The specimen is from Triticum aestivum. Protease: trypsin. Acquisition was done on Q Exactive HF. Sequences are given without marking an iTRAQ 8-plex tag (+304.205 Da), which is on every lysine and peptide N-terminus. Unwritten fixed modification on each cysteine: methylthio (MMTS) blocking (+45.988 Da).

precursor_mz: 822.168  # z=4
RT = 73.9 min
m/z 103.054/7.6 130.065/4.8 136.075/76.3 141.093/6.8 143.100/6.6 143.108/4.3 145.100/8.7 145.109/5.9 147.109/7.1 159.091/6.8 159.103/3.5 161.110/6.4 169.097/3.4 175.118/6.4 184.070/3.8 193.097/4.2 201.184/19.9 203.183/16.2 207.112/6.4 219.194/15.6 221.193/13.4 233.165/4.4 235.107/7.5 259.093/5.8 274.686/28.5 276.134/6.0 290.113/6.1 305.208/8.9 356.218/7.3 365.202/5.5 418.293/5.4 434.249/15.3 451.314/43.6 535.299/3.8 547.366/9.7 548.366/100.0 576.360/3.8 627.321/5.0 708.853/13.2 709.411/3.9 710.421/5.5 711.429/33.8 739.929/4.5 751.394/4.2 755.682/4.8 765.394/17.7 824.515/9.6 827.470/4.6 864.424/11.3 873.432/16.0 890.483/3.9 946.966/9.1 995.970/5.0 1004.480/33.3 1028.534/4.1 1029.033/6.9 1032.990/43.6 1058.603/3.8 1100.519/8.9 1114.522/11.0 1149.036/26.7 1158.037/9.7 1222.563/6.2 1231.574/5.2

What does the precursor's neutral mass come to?
3284.643 Da, found by subtracting 1.00728 from the m/z and multiplying the difference by 4.

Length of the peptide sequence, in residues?
23 residues.

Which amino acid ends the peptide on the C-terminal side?
Lysine, i.e. K.

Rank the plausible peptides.
ETTGGAFREYIDTFDGYSFIYPK
Estimated confidence: 99%

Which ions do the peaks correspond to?
451.314 is y1 | 548.366 is y2 | 274.686 is y2(2+) | 711.429 is y3 | 356.218 is y3(2+) | 824.515 is y4 | 1058.603 is y6 | 434.249 is b1 | 535.299 is b2 | 627.321 is b9(2+) | 708.853 is b10(2+) | 765.394 is b11(2+) | 873.432 is b13(2+) | 946.966 is b14(2+) | 1004.480 is b15(2+) | 1032.990 is b16(2+) | 1114.522 is b17(2+) | 1158.037 is b18(2+) | 1231.574 is b19(2+) | 864.424 is b13-H2O(2+) | 995.970 is b15-NH3(2+) | 1149.036 is b18-H2O(2+) | 1222.563 is b19-H2O(2+) | 207.112 is int(SF-CO) | 235.107 is int(SF) | 276.134 is int(GAF) | 136.075 is Imm-Y

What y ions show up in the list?
y1, y2, y3, y4 and y6.

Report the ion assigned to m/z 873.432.
m/z 873.432 is due to b13(2+), that is, the first 13 residues (ETTGGAFREYIDT), charge 2+.